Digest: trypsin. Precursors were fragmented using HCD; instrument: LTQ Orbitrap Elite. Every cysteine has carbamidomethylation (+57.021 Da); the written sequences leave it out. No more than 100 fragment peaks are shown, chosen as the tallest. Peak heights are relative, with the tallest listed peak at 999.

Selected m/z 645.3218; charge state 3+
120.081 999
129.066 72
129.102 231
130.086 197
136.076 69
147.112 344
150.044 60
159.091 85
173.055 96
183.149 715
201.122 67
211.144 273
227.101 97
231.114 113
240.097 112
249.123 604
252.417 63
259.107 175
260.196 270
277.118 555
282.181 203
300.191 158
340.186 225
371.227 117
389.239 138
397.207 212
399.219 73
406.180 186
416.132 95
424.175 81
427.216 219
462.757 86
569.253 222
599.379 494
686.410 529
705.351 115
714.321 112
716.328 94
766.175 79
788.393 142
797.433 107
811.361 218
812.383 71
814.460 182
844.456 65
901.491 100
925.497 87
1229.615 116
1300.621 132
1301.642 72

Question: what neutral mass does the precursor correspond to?
A neutral mass of 1932.944 Da follows from (m/z − 1.00728) × 3.

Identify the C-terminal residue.
Lysine [K].

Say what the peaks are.
120.081: immonium F
183.149: internal PI-CO
249.123: a2
277.118: b2
686.410: y6
599.379: y5
147.112: y1
211.144: internal PI
260.196: y2
129.102: y1-H2O
340.186: internal PIE
569.253: internal PIADGD
427.216: internal SPIE
397.207: internal PIAD
282.181: internal PIA
130.086: y1-NH3
406.180: b3-H2O
814.460: y7
259.107: b2-H2O
300.191: y5++
389.239: y3
1300.621: y12
371.227: y3-H2O
1229.615: y11
705.351: b6
797.433: y7-NH3
173.055: internal DG
925.497: y8-NH3
462.757: y8-H2O++
399.219: y7-NH3++

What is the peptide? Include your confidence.
EFFPIADGDQQSPIEIK (0.99)